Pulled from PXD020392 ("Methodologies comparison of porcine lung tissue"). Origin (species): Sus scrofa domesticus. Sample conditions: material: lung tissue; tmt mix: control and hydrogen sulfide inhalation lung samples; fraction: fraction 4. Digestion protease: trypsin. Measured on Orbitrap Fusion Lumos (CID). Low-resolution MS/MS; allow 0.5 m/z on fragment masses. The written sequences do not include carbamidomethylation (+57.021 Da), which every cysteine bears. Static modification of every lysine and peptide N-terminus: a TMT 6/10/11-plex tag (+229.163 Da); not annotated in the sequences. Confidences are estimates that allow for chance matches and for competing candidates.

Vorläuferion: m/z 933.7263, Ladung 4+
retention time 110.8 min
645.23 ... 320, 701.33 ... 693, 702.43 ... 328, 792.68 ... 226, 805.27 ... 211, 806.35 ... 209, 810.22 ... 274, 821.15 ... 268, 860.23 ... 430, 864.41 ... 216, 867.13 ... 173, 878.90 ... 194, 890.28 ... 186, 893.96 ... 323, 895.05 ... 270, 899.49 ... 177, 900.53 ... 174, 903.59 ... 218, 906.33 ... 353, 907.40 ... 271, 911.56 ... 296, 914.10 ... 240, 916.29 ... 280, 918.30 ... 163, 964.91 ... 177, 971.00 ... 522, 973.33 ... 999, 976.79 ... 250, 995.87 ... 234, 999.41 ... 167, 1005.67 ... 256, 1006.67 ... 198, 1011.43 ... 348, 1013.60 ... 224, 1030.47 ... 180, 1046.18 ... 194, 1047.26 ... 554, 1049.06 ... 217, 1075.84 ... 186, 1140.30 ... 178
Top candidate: AYAADIANQLATDAVQVFGGNGFNTEYPVEK (60%)
Measured neutral mass: 3730.876 Da
Labelled peaks: 701.33 is y4, 864.41 is y5, 821.15 is y13(2+), 973.33 is b17(2+), 702.43 is y4+i